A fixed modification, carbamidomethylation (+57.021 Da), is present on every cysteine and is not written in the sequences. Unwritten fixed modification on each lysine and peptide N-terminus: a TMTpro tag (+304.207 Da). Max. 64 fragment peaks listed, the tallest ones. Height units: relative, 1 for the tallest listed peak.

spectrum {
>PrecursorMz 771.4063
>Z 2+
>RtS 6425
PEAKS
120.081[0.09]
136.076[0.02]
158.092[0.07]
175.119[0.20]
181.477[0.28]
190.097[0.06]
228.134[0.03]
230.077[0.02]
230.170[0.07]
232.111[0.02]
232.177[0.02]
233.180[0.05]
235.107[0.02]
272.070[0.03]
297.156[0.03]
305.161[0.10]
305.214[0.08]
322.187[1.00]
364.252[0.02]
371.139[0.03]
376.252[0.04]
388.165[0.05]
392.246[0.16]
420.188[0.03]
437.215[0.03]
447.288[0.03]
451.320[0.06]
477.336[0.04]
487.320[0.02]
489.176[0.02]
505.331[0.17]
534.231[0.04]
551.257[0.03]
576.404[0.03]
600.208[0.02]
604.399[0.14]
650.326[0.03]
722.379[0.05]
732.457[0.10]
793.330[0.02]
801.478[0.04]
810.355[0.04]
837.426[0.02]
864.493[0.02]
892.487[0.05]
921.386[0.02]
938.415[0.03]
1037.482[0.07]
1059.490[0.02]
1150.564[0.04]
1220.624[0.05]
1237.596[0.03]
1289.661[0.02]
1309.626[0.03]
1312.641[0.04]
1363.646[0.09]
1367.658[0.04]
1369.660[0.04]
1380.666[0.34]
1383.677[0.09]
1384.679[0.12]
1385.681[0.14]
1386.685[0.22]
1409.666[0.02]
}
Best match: SIVQCVNDFR
Reliability: 0.99
PTMs: only the fixed ones | Elemental formula: C60[13C]7H109N17[15N]2O20S | Precursor mass error: -0.8 ppm | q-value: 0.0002 | Neutral mass: 1540.798 Da | Order not fixed by the main ion series: none
Marked peaks: imm. F at 120.081 | y1-NH3 at 158.092 | y1 at 175.119 | int VQ at 228.134 | int ND at 230.077 | y2-NH3 at 305.161 | intact tag at 305.214 | y2 at 322.187 | a1 at 364.252 | int VQC at 388.165 | b1 at 392.246 | y3-NH3 at 420.188 | y3 at 437.215 | a2 at 477.336 | b2-H2O at 487.320 | int CVND at 489.176 | b2 at 505.331 | y4-NH3 at 534.231 | y4 at 551.257 | a3 at 576.404 | b3 at 604.399 | y5 at 650.326 | b4 at 732.457 | y6-NH3 at 793.330 | y6 at 810.355 | a5 at 864.493 | b5 at 892.487 | y7-NH3 at 921.386 | y7 at 938.415 | y8 at 1037.482 | y9 at 1150.564 | b8 at 1220.624

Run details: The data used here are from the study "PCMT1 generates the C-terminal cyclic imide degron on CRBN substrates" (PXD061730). Species in the dataset: Homo sapiens and Mus musculus. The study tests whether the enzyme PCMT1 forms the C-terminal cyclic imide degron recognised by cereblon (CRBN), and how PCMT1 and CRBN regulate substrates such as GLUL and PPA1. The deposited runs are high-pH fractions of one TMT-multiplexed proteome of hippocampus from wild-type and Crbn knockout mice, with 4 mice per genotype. The proteins underwent trypsin digestion. Mass spectrometer: Orbitrap Eclipse. Fragmentation method: HCD.